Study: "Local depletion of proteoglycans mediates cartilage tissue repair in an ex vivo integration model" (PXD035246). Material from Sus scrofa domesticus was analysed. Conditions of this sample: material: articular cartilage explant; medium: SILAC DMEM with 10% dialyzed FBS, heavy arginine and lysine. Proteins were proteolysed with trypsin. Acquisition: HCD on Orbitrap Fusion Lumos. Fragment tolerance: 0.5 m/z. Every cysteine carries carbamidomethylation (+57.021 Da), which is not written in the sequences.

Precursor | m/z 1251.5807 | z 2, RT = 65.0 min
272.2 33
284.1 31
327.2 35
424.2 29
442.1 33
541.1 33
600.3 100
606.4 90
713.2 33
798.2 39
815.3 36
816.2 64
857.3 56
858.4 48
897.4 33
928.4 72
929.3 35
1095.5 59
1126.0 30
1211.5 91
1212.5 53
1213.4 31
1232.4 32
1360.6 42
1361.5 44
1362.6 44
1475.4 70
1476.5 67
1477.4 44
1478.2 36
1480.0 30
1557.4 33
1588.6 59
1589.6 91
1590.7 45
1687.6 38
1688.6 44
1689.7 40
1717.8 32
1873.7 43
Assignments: 600.3 -> y6; 1475.4 -> y14; 1476.5 -> y14 isotope; 1588.6 -> y15; 1361.5 -> y13 isotope; 1688.6 -> y16 isotope; 1360.6 -> y13; 798.2 -> b9-NH3; 1687.6 -> y16; 815.3 -> b9; 327.2 -> y3; 713.2 -> y7; 897.4 -> b10-NH3; 442.1 -> b5-H2O; 541.1 -> b6-H2O; 1232.4 -> y11
Best hit: AEGSDVANAVLDGADCIMLSGETAK(+8)
Probability: 90%
Also possible: nothing close
PTMs: a heavy SILAC label on K25
Theoretical neutral mass: 2501.1505 Da
Mass error: -1.5 ppm
Intensity explained: 39%
Cleavages seen: 8 of 24
Source protein: Pyruvate kinase (PKM, A0A0B8S031)